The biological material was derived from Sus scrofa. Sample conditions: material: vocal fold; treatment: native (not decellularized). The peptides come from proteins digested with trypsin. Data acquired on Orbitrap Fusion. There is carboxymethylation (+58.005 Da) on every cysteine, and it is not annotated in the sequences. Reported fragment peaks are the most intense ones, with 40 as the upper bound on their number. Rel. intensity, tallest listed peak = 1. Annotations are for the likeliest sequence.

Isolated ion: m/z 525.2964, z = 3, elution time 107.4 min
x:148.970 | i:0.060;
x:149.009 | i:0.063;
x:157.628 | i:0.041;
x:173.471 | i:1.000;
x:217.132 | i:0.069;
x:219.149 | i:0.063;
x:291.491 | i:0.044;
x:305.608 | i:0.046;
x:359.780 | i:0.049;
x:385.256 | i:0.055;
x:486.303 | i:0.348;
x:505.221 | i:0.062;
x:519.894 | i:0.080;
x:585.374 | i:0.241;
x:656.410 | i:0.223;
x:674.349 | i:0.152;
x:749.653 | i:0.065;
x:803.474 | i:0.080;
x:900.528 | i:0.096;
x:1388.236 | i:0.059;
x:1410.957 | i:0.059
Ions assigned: 385.256 y3 | 486.303 y4 | 585.374 y5 | 656.410 y6 | 803.474 y7 | 900.528 y8 | 674.349 b6 | 219.149 a2
Candidates:
#1 FVQDLAPFAVTLPR: good
Molecular formula: C75H116N18O19
Backbone bonds with an ion: 6 of 13
Order not fixed by the main ion series: F1-A6, L12-R14